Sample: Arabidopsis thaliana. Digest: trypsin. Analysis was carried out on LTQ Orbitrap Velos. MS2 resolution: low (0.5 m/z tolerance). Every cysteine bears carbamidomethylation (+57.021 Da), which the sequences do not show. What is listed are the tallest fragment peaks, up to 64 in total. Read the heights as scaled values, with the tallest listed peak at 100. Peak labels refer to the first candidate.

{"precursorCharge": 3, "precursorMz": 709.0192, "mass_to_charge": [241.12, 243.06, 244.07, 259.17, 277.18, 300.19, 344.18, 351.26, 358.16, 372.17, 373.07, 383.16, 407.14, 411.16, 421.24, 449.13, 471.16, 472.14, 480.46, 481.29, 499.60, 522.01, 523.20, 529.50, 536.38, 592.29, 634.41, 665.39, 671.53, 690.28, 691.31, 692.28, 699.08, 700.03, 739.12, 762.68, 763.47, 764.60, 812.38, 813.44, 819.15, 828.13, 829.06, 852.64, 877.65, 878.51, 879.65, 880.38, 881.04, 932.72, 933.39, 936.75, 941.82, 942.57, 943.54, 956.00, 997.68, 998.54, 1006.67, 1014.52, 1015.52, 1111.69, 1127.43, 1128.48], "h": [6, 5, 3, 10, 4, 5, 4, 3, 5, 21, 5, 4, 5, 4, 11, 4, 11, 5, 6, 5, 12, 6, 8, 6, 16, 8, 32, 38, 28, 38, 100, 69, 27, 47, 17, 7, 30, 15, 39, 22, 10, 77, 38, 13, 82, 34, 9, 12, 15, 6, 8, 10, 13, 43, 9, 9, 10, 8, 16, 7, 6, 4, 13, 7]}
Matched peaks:
- 372.17: y3
- 812.38: y7
- 480.46: y8^2
- 877.65: b15^2 or y15^2
- 373.07: y3 isotope
Leading candidate: (+42.01)-LQSTGYVSKCM(+15.99)NTPQPKK
Match probability: 0.85
Could also be: none found
Modified residues: acetylation on the N-terminus and oxidation on M11
Calculated mass: 2124.0344 Da
Error: +0.7 ppm
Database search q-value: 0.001
Order taken from the database: L1-C10, N12-Q15, P16-K18